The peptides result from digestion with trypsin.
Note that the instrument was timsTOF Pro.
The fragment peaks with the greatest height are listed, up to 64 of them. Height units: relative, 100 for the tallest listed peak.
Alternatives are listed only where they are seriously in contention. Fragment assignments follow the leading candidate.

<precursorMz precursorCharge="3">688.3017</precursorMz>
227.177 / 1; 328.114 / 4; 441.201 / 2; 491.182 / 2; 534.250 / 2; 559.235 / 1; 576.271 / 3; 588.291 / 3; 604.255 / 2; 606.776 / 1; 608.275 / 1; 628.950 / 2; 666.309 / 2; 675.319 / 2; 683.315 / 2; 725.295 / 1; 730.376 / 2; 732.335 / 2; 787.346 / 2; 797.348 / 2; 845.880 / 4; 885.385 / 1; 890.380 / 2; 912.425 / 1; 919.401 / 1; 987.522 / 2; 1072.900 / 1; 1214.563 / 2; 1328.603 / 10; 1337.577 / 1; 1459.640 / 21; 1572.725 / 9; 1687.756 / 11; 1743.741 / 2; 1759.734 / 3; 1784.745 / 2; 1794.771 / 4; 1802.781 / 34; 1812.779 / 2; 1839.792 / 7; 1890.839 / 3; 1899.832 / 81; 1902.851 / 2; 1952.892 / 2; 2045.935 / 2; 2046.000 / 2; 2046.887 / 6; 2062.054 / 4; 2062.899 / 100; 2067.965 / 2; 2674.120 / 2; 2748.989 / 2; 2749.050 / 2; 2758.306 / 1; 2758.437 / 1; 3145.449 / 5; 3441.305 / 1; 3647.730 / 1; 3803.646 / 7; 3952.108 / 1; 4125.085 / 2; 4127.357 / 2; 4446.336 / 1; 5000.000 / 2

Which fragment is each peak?
588.291 (y6), 534.250 (y9(2+) +C[+57.0215]YR), 1214.563 (y10 +F), 1328.603 (y11 +N), 1459.640 (y12 +M), 1572.725 (y13 +I), 1687.756 (y14 +D), 1802.781 (y15 +D), 1899.832 (y16 +P), 491.182 (b4), 2062.899 (precursor), 328.114 (internal PDD), 441.201 (internal PDDI)

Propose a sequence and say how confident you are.
* YPDDIMNFC[+57.0215]YRPGMGAR, near certain

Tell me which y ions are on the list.
y6, y9, y10, y11, y12, y13, y14, y15 and y16.

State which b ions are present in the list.
b4.

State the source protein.
5'-nucleotidase domain-containing protein 3 (BJG266_LOCUS26076, A0A815R528, Adineta steineri), residues 107 to 123; number of other genes with the same peptide: 1.

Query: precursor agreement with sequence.
By calculation the m/z is 688.3026, which means an error of -1.3 ppm.